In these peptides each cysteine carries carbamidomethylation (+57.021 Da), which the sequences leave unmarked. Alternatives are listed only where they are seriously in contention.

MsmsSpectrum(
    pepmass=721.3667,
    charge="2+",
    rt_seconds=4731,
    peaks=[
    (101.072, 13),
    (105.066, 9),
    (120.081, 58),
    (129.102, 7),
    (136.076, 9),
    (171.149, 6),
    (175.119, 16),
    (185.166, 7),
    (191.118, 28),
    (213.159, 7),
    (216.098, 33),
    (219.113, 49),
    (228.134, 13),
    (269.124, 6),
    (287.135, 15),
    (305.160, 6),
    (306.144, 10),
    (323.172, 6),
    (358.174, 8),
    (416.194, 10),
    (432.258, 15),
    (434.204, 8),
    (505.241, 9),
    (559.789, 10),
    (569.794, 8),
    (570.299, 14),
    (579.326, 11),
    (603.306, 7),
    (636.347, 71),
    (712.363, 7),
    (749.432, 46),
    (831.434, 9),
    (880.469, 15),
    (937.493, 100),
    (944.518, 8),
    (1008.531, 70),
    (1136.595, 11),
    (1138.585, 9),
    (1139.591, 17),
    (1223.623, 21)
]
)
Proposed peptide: FASQAGMIGFGTVR (prob. 0.99)
Mods: none
Calculated monoisotopic mass: 1440.7184 Da
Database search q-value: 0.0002
Protein match: Uncharacterized protein (WBGene00096231, A0A8R1Y9X9)
Observed mass: 1440.719 Da
Stretches of unproven order: F1-A2, G11-V13
Assigned peaks: 101.072 is imm(Q); 120.081 is imm(F); 175.119 is y1; 191.118 is a2; 216.098 is int SQ; 219.113 is b2; 269.124 is int ASQ-H2O; 287.135 is int ASQ; 306.144 is b3; 358.174 is int ASQA; 416.194 is b4-H2O; 432.258 is y4; 434.204 is b4; 505.241 is b5; 559.789 is y11-H2O++; 579.326 is y5; 603.306 is y12-H2O++; 636.347 is y6; 712.363 is prec-H2O++; 749.432 is y7; 880.469 is y8; 937.493 is y9; 1008.531 is y10; 1136.595 is y11; 1223.623 is y12

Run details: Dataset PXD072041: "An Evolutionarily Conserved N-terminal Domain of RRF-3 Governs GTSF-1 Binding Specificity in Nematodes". Organisms in this study: Caenorhabditis briggsae and Pristionchus pacificus. The study tests whether the nematode GTSF-1 binds the RNA-dependent RNA polymerase RRF-3, rather than PIWI, across nematode species, and maps the binding domain. Immunoprecipitation with mass spectrometry of GTSF-1 from gravid adult lysates of C. briggsae and P. pacificus was compared with rabbit IgG control pull-downs or gtsf-1 deletion animals, with 4 biological replicates. Sample details: material: whole animals (gravid adults); genotype: wild type; treatment: IgG control (rabbit IgG); time: adult; extract: immunoprecipitation. Digestion enzyme: trypsin. Instrument = Q Exactive Plus; fragmentation = HCD.